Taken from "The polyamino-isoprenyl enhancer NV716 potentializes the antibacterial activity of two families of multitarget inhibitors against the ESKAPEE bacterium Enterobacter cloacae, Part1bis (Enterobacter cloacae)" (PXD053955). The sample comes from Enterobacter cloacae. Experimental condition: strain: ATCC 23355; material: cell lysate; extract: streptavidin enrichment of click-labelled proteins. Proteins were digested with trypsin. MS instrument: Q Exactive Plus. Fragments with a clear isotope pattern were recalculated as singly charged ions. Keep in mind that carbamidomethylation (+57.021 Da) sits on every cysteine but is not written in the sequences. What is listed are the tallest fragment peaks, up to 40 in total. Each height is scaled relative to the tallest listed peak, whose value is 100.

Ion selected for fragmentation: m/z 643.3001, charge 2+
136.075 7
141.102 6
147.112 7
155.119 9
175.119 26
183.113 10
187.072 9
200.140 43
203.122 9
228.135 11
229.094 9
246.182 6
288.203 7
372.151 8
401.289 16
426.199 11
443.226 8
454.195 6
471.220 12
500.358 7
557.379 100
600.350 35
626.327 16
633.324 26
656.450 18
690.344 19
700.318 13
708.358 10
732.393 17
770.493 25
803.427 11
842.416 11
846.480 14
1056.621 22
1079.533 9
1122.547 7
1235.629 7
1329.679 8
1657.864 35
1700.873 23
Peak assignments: y(1) +K at 147.112, y(2) +V at 246.182, y(6) at 633.324, y(7) +G at 690.344, y(8) +L at 803.427
Rank 1: FGMM(ox)LGQGSDVK
ID confidence: 0.65
Other contenders: FGM(ox)MLGQGSDVK (0.25)
Source protein: Glycerol-3-phosphate dehydrogenase [NAD(P)+] (gpsA, A0A330GF73)
Protein positions: 263-274
Measured neutral mass: 1284.586 Da